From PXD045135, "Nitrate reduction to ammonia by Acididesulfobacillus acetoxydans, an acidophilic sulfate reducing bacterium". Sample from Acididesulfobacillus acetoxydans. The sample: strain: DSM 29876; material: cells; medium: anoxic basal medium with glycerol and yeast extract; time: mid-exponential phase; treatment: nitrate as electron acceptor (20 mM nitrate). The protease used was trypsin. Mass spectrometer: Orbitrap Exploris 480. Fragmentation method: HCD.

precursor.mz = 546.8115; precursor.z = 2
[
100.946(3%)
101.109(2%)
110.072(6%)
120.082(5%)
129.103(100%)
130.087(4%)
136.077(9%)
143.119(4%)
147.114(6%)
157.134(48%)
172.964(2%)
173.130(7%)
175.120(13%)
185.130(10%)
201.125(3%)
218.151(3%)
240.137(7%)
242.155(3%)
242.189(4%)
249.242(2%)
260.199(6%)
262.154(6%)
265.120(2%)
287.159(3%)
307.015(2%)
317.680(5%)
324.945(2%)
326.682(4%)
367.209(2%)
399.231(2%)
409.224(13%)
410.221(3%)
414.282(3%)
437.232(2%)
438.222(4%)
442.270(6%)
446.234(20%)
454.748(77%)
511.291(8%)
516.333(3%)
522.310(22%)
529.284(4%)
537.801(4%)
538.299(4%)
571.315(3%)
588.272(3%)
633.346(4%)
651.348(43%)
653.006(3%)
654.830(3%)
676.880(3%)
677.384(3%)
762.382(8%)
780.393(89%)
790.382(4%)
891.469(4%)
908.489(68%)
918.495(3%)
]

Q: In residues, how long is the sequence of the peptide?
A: A total of 9 residues.

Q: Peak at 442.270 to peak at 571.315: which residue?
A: The gap is 129.045, which matches glutamate (E), residue mass 129.043.

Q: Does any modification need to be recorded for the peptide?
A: The answer is no.

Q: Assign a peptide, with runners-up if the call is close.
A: AIKEEIFSR
ID confidence: near certain

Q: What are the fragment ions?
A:
mz,ion
780.393,y6
454.748,y7^2
908.489,y7
157.134,a2
651.348,y5
522.310,y4
446.234,y7-17^2
175.120,y1
409.224,y3
185.130,b2
511.291,y8^2
762.382,y6-18
262.154,y2
442.270,b4
120.082,imm(F)
891.469,y7-17
538.299,parent-17^2
242.189,int(IK)
633.346,y5-18
537.801,parent-18^2
918.495,b8
571.315,b5
101.109,imm(K)

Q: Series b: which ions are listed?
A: b2, b4, b5 and b8.

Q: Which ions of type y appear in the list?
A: y1, y2, y3, y4, y5, y6, y7 and y8.